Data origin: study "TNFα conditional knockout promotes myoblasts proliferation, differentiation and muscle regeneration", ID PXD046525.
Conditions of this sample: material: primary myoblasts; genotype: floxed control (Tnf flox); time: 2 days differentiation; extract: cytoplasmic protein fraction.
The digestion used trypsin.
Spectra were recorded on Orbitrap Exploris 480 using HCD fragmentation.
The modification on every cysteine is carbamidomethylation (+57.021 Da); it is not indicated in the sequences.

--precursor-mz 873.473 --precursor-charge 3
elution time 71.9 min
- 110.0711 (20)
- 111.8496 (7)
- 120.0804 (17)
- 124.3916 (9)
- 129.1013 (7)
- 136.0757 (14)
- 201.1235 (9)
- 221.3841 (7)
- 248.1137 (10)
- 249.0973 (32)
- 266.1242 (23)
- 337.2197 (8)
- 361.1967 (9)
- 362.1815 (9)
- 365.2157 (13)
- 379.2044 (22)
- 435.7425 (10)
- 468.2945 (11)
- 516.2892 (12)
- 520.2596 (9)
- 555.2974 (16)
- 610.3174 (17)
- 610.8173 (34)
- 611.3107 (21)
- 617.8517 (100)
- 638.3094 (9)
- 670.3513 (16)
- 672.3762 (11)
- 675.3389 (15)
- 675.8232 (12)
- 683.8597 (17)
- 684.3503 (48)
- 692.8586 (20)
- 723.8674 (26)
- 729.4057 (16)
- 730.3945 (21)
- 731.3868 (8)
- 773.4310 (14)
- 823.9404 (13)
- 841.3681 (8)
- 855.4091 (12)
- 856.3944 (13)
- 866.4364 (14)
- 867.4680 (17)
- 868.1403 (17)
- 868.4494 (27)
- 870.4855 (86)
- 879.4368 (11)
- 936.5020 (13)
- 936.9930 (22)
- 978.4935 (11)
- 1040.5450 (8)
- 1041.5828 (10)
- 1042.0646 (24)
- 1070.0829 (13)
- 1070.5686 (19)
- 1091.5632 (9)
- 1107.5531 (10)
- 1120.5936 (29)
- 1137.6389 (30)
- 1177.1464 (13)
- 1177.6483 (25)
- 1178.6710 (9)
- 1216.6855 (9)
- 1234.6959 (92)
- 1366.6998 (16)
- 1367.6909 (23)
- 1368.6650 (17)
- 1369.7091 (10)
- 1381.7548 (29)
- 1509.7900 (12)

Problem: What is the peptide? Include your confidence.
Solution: QHLTGPLPQHQFPPGIPTGFPVPR
Reliability: firm

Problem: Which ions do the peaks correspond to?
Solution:
  110.07 H immonium
  120.08 F immonium
  248.11 b2-H2O+
  249.10 b2-NH3+
  266.12 b2+
  361.20 b3-H2O+
  362.18 b3-NH3+
  365.22 int. GPLP
  379.20 b3+
  435.74 y8++
  468.29 y4+
  520.26 b5-NH3+
  555.30 b10++
  610.32 b11-H2O++
  610.82 b11-NH3++
  617.85 y12++
  638.31 int. PQHQF
  672.38 y6+
  683.86 b12-H2O++
  684.35 b12-NH3++
  692.86 b12++
  729.41 b7-H2O+
  730.39 b7-NH3+
  773.43 y7+
  823.94 y15++
  867.47 precursor-H2O+++
  870.49 y8+
  936.50 y17++
  1041.58 y19++
  1070.08 y20++
  1091.56 b10-H2O+
  1120.59 y21++
  1137.64 y11+
  1177.15 y22++
  1177.65 y22++ iso1
  1216.69 y12-H2O+
  1234.70 y12+
  1366.70 b12-H2O+
  1367.69 b12-NH3+
  1381.75 y13+

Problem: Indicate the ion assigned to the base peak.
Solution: The ion observed at m/z 617.8517 is y12++. It represents the last 12 residues (PPGIPTGFPVPR), charge 2+.

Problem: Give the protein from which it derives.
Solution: Tyrosine-protein phosphatase non-receptor type 23 (Ptpn23, Q6PB44), residues 951 to 974.

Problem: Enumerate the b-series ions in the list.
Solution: b2, b3, b10 and b12.

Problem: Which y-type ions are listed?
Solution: y4, y6, y7, y8, y11, y12, y13, y15, y17, y19, y20, y21 and y22.